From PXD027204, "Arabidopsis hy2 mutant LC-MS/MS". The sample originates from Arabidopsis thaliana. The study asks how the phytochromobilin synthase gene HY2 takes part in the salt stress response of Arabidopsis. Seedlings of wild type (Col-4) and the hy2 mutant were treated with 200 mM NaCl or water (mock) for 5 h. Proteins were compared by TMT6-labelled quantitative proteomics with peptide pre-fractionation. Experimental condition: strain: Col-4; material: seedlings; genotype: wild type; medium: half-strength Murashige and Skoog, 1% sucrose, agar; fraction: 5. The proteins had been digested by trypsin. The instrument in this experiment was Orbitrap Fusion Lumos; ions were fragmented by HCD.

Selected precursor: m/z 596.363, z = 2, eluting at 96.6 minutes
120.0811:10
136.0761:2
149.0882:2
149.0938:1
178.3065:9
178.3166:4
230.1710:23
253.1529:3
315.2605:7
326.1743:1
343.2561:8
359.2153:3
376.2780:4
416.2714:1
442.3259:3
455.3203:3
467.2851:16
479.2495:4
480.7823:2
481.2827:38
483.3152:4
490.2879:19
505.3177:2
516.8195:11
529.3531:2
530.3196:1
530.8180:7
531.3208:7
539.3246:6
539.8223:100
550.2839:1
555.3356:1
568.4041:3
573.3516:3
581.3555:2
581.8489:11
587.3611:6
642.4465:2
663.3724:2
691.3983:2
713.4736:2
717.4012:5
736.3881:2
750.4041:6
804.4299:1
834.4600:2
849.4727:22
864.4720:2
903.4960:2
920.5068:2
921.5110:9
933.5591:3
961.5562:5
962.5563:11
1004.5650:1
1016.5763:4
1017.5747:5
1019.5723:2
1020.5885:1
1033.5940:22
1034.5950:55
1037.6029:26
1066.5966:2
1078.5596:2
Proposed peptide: [+229.1629]-IVSLAPEVL + a sodium ion in place of a proton (+21.982 Da) (site open)
Match confidence: 40%
Alternatives: something else [60%]
Precursor neutral mass: 1190.711 Da
Peak annotations:
120.0811:10 <unknown>
136.0761:2 <unknown>
149.0882:2 <unknown>
149.0938:1 <unknown>
178.3065:9 <unknown>
178.3166:4 <unknown>
230.1710:23 <cleaved tag>
253.1529:3 <unknown>
315.2605:7 <a1>
326.1743:1 <unknown>
343.2561:8 <b1>
359.2153:3 <unknown>
376.2780:4 <unknown>
416.2714:1 <unknown>
442.3259:3 <b2>
455.3203:3 <unknown>
467.2851:16 <unknown>
479.2495:4 <y4>
480.7823:2 <unknown>
481.2827:38 <unknown>
483.3152:4 <unknown>
490.2879:19 <unknown>
505.3177:2 <unknown>
516.8195:11 <unknown>
529.3531:2 <b3>
530.3196:1 <unknown>
530.8180:7 <unknown>
531.3208:7 <unknown>
539.3246:6 <unknown>
539.8223:100 <unknown>
550.2839:1 <y5>
555.3356:1 <unknown>
568.4041:3 <unknown>
573.3516:3 <unknown>
581.3555:2 <unknown>
581.8489:11 <unknown>
587.3611:6 <p-H2O^2+>
642.4465:2 <b4>
663.3724:2 <y6>
691.3983:2 <unknown>
713.4736:2 <b5>
717.4012:5 <unknown>
736.3881:2 <unknown>
750.4041:6 <y7>
804.4299:1 <unknown>
834.4600:2 <unknown>
849.4727:22 <y8>
864.4720:2 <unknown>
903.4960:2 <unknown>
920.5068:2 <unknown>
921.5110:9 <unknown>
933.5591:3 <a7>
961.5562:5 <b7>
962.5563:11 <unknown>
1004.5650:1 <unknown>
1016.5763:4 <unknown>
1017.5747:5 <unknown>
1019.5723:2 <unknown>
1020.5885:1 <unknown>
1033.5940:22 <unknown>
1034.5950:55 <unknown>
1037.6029:26 <unknown>
1066.5966:2 <unknown>
1078.5596:2 <unknown>